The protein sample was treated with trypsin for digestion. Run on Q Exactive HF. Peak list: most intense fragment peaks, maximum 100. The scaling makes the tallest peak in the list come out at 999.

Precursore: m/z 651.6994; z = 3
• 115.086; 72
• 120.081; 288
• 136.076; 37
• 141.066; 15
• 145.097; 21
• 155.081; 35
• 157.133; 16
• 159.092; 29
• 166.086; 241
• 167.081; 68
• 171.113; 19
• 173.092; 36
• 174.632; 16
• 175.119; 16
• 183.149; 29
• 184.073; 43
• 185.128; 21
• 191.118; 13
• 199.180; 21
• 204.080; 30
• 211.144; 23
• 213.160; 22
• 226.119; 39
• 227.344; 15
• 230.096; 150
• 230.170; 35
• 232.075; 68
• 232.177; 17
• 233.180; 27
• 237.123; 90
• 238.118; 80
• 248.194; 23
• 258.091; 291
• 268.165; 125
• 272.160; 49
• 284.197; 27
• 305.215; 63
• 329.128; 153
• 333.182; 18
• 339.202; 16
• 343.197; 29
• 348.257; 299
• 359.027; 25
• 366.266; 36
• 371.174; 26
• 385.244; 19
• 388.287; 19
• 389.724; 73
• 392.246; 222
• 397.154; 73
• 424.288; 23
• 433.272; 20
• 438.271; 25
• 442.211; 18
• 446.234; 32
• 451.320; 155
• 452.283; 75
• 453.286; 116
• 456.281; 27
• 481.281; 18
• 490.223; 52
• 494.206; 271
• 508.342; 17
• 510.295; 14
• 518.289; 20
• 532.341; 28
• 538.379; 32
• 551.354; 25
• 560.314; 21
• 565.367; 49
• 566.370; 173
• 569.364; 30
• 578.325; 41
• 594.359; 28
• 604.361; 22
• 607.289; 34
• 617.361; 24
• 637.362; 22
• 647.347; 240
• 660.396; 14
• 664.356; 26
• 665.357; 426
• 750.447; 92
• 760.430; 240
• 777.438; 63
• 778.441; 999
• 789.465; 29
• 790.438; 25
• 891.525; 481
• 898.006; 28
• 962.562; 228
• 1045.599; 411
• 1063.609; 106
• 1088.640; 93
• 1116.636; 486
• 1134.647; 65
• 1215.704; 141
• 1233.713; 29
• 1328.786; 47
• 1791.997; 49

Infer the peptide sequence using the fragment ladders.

In neutral form, the 3+ precursor at m/z 651.6994 has a mass of 1952.076 Da.

y ions, from the C-terminus, starting at water plus a proton (19.018):
y1 166.086: +147.068 = F
y2 237.123: +71.037 = A
y3 397.154: +160.031 = C(+57.02)
y4 494.206: +97.052 = P
y5 607.289: +113.083 = L/I
Last y ion to MH+: 1345.79 = residues left unassigned

b ladder, read from the N-terminal end, beginning with a proton (1.007):
b1 392.246: +391.239 = S with the terminal +304.21
b2 578.325: +186.079 = W
b3 665.357: +87.032 = S
b4 778.441: +113.084 = L/I
b5 891.525: +113.084 = L/I
b6 962.562: +71.037 = A
b7 1063.609: +101.047 = T
b8 1134.647: +71.038 = A
b9 1233.713: +99.066 = V

The complement of y 607.289 lies 113.09 from b 1233.713: L/I

Result: [+304.2071]-SWSIIATAVLLPC[+57.0215]AF, 1952.077 Da (calculated). Note that the steps do not separate L from I.

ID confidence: 99%
Labelled peaks: 166.086 = y1; 237.123 = y2; 397.154 = y3; 494.206 = y4; 607.289 = y5; 392.246 = b1; 578.325 = b2; 665.357 = b3; 778.441 = b4; 891.525 = b5; 962.562 = b6; 1063.609 = b7; 1134.647 = b8; 1233.713 = b9; 560.314 = b2-H2O; 647.347 = b3-H2O; 760.430 = b4-H2O; 1045.599 = b7-H2O; 1116.636 = b8-H2O; 1215.704 = b9-H2O; 1328.786 = b10-H2O; 637.362 = a3; 750.447 = a4; 145.097 = int AT-CO; 155.081 = int AT-H2O; 157.133 = int IA-CO; 171.113 = int AV; 173.092 = int AT; 183.149 = int LP-CO; 185.128 = int IA; 204.080 = int C[+57.0215]A-CO; 211.144 = int LP; 213.160 = int VL; 230.096 = int PC[+57.0215]-CO; 232.075 = int C[+57.0215]A; 258.091 = int PC[+57.0215]; 272.160 = int TAV; 284.197 = int AVL; 329.128 = int PC[+57.0215]A; 343.197 = int ATAV; 371.174 = int LPC[+57.0215]; 385.244 = int SIIA; 442.211 = int LPC[+57.0215]A; 120.081 = F immonium; 159.092 = W immonium; 305.215 = cleaved tag